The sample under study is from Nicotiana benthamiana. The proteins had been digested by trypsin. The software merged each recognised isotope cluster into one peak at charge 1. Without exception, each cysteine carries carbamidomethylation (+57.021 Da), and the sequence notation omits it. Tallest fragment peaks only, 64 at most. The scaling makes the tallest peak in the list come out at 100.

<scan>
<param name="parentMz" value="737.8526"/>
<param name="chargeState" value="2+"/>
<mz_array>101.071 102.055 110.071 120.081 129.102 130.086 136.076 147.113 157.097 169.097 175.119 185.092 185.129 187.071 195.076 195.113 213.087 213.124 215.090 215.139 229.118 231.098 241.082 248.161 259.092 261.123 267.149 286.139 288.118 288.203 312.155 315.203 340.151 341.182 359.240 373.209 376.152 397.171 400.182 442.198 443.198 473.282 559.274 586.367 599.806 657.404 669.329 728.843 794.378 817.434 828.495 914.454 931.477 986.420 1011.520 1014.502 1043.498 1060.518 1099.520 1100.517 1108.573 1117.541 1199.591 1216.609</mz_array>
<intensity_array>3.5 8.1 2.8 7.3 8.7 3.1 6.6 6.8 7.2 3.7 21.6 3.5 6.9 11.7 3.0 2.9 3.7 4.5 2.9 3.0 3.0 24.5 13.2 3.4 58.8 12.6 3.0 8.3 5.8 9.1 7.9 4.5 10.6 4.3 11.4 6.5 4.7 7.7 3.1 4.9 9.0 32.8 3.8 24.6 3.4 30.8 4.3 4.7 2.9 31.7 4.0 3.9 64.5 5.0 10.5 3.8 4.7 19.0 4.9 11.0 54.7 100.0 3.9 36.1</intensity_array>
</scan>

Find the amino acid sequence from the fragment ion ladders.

With m/z 737.8526 and charge 2+, the precursor has a neutral mass of 1473.691 Da.

Here is the y series, read from the C-terminus and starting from water plus a proton (19.018):
y1 175.119: +156.101 = R
y2 288.203: +113.084 = L/I
y3 359.240: +71.037 = A
y4 473.282: +114.042 = N
y5 586.367: +113.085 = L/I
y6 657.404: +71.037 = A
y7 817.434: +160.030 = C(+57.02)
y8 931.477: +114.043 = N
y9 1060.518: +129.041 = E
y10 1117.541: +57.023 = G
y11 1216.609: +99.068 = V
The last y ion falls 258.09 short of MH+, which corresponds to tentatively E + E

Reading, N- to C-terminus: <gap 258.09>VGENCALNALR (unresolved stretches are given as masses). Leu and Ile weigh the same, so both are written L.

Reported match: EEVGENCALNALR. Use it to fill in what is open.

258.09 Da is EE, whose residues add up to 258.085.
Total: 1473.688 Da calculated, 1473.691 Da from the precursor.

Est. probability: 0.99
Assignments: a1 102.06, int. VG-CO 129.10, int. VG 157.10, y1 175.12, int. AL 185.13, int. GE 187.07, int. EV 229.12, a2 231.10, b2-H2O 241.08, b2 259.09, int. EVG 286.14, y2 288.20, b3-H2O 340.15, y3 359.24, b4-H2O 397.17, int. VGEN 400.18, y4 473.28, y10++ 559.27, y5 586.37, y11-H2O++ 599.81, y6 657.40, p-H2O++ 728.84, y7 817.43, y8-NH3 914.45, y8 931.48, y9-NH3 1043.50, y9 1060.52, y10-NH3 1100.52, y10 1117.54, y11-NH3 1199.59, y11 1216.61